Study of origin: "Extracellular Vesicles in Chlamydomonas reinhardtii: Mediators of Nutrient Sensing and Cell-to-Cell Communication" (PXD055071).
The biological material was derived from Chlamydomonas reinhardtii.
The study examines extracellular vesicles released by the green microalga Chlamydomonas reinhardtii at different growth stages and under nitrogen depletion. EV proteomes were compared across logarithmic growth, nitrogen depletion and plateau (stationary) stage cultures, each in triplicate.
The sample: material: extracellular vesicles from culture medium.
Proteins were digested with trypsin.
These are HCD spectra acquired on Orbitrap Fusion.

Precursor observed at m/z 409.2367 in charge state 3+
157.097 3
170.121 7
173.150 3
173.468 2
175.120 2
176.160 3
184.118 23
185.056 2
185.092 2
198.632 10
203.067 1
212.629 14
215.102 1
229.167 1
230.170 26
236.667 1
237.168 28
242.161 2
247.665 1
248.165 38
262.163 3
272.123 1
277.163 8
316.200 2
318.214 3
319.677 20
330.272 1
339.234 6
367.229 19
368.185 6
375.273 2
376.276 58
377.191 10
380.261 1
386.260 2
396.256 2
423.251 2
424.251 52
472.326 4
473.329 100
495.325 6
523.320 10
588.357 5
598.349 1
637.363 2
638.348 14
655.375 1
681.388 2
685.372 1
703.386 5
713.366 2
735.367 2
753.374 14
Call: [TMT6plex]-HGVDDPK[TMT6plex]
How sure: 98%
Other candidates: none
Mods: a TMT 6/10/11-plex tag on the N-terminus and a TMT 6/10/11-plex tag on K7
Molecular formula: C48[13C]8H90N12[15N]2O16
Theoretical neutral mass: 1224.6868 Da
Precursor error: +1.2 ppm
Intensity explained: 80%
Bond coverage: 6 of 6
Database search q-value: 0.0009
Organism: Chlamydomonas reinhardtii
Explained peaks: y2 473.329 | y1 376.276 | b2 424.251 | y2++ 237.168 | cleaved tag 230.170 | b1++ 184.118 | b4++ 319.677 | b1 367.229 | b5 753.374 | b4 638.348 | b2++ 212.629 | b3 523.320 | b5++ 377.191 | a1 339.234 | b5-H2O++ 368.185 | a3 495.325 | y4 703.386 | y3 588.357 | b3++ 262.163 | GV internal 157.097 | b5-H2O 735.367 | a2 396.256 | GVD internal 272.123 | y4-H2O 685.372 | VD internal 215.102